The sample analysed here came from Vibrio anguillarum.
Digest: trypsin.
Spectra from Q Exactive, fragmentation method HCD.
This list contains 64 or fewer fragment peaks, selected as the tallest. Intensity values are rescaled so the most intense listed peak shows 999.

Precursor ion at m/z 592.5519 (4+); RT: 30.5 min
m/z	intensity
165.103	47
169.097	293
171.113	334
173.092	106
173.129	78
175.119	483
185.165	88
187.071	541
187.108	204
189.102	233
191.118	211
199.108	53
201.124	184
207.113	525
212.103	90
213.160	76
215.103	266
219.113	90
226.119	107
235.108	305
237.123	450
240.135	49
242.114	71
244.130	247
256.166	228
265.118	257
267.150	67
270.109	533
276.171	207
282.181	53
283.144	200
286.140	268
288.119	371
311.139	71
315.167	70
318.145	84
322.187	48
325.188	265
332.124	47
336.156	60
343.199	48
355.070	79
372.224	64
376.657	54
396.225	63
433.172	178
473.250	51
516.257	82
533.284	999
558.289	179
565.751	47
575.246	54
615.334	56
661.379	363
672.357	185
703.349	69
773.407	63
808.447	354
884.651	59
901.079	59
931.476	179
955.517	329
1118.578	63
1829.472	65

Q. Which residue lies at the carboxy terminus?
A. R (arginine).

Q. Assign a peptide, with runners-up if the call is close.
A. KDKADSFAVDATYFFKPNFR (confidence 0.99)

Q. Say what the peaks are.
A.
- 175.119: y1
- 322.187: y2
- 533.284: y4
- 661.379: y5
- 808.447: y6
- 955.517: y7
- 1118.578: y8
- 703.349: y11²⁺
- 244.130: b2
- 372.224: b3
- 558.289: b5
- 516.257: y4-NH3
- 226.119: b2-H2O
- 270.109: int. DAT-H2O
- 286.140: int. AVD
- 288.119: int. DAT
- 315.167: int. DKA
- 318.145: int. ATY-H2O
- 336.156: int. ATY

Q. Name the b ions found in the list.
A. b2, b3 and b5.

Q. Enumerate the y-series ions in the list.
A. y1, y2, y4, y5, y6, y7, y8 and y11.